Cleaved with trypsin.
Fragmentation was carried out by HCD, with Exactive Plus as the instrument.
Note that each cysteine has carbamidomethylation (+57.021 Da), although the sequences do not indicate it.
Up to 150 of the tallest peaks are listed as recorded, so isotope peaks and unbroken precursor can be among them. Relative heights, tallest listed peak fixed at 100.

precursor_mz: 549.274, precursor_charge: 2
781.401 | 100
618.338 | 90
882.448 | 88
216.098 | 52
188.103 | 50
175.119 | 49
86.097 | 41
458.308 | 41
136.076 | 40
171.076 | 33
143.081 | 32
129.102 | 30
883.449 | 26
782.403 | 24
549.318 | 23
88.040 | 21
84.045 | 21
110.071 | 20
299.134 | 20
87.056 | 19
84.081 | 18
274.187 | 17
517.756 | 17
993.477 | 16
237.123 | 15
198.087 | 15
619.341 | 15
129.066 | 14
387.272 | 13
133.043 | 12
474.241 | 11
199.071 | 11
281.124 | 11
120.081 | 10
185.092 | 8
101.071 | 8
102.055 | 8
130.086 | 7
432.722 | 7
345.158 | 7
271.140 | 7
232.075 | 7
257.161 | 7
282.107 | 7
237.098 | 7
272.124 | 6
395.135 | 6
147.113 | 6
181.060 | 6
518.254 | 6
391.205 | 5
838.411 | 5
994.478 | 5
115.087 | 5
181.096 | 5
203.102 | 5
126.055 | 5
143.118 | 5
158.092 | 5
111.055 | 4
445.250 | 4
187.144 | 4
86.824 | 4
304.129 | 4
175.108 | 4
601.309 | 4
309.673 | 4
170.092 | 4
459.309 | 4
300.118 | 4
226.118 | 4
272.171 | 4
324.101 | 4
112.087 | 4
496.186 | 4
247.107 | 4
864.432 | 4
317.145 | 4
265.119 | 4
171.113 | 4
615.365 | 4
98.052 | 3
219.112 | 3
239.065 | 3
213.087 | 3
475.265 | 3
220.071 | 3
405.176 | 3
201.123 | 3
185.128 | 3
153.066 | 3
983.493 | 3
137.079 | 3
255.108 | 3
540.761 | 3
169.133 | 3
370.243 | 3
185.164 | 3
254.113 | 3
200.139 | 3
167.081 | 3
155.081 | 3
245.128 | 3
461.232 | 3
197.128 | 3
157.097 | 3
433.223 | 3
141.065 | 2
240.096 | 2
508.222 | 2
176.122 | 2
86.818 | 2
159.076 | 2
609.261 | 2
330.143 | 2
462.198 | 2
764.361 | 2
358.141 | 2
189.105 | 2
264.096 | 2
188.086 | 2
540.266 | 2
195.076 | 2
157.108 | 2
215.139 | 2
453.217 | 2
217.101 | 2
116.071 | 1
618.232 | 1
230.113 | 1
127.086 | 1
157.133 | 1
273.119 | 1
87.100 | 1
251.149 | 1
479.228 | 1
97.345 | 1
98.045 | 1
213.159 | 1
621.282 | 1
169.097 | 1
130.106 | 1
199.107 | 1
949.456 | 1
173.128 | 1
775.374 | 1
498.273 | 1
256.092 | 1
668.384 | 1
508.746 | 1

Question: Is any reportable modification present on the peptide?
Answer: Negative.

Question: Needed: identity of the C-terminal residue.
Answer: The residue is arginine (R).

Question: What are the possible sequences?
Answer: NTTYCAIVR
Match probability: 0.99
Other contenders: none

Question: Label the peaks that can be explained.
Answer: 781.40 y6; 618.34 y5; 882.45 y7; 216.10 b2; 188.10 a2; 175.12 y1; 86.10 immonium L/I; 458.31 y4; 136.08 immonium Y; 883.45 y7 isotope; 782.40 y6 isotope; 299.13 b3-H2O; 87.06 a1; 274.19 y2; 237.12 int. TY-CO; 198.09 b2-H2O; 619.34 y5 isotope; 387.27 y3; 133.04 immonium C(cam); 199.07 b2-NH3; 185.09 int. TT-H2O; 432.72 y7-H2O(2+); 345.16 int. CAI; 232.08 int. CA; 257.16 y2-NH3; 395.14 int. YCA; 391.21 y6(2+); 203.10 int. TT; 158.09 y1-NH3; 175.11 int. TT-CO; 601.31 y5-NH3; 309.67 y5(2+); 459.31 y4 isotope; 300.12 b3-NH3; 324.10 int. YC; 112.09 immonium R-NH3; 496.19 int. TYCA; 247.11 int. TY-H2O; 864.43 y7-H2O; 317.15 b3; 265.12 int. TY; 185.13 int. AI; 983.49 y8; 137.08 immonium Y isotope; 540.76 p-NH3(2+); 370.24 y3-NH3; 185.16 int. IV-CO; 433.22 y7-H2O(2+) isotope; 508.22 int. YCAI; 176.12 y1 isotope; 462.20 b4-H2O; 189.11 a2 isotope; 540.27 p-H2O(2+); 157.11 y1-H2O; 217.10 b2 isotope; 157.13 int. AI-CO; 213.16 int. IV

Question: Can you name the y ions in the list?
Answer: y1, y2, y3, y4, y5, y6, y7 and y8.

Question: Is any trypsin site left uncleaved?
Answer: No site was missed.

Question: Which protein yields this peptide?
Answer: Uncharacterized protein (Moth_0317, Q2RLN8), residues 141 to 149.